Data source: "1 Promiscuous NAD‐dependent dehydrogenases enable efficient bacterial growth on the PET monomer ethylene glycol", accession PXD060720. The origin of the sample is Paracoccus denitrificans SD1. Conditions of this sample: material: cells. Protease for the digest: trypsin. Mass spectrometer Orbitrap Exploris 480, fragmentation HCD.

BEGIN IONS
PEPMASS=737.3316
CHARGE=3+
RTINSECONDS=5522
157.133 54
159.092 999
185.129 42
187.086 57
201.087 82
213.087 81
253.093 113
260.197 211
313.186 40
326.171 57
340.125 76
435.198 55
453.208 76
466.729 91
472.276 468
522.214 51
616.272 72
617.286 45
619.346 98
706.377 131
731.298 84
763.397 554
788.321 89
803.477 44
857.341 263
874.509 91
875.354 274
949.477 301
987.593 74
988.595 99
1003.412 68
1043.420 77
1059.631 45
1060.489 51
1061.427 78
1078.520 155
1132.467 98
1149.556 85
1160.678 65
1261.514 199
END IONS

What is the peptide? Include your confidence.
1) DHSLYDGSWAEWGSFPDLK [confident]

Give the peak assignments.
imm. W = 159.092, AE internal = 201.087, PD internal = 213.087, b2 = 253.093, y2 = 260.197, PDL internal = 326.171, b3 = 340.125, b4-H2O = 435.198, b4 = 453.208, y8-NH3(2+) = 466.729, y4 = 472.276, b9-H2O(2+) = 522.214, b5 = 616.272, y5 = 619.346, y6 = 706.377, b6 = 731.298, y7 = 763.397, b7 = 788.321, b8-H2O = 857.341, b8 = 875.354, y8 = 949.477, b9-H2O = 1043.420, b9 = 1061.427, y9 = 1078.520, b10 = 1132.467, y10 = 1149.556, b11 = 1261.514

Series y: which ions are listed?
y2, y4, y5, y6, y7, y8, y9 and y10.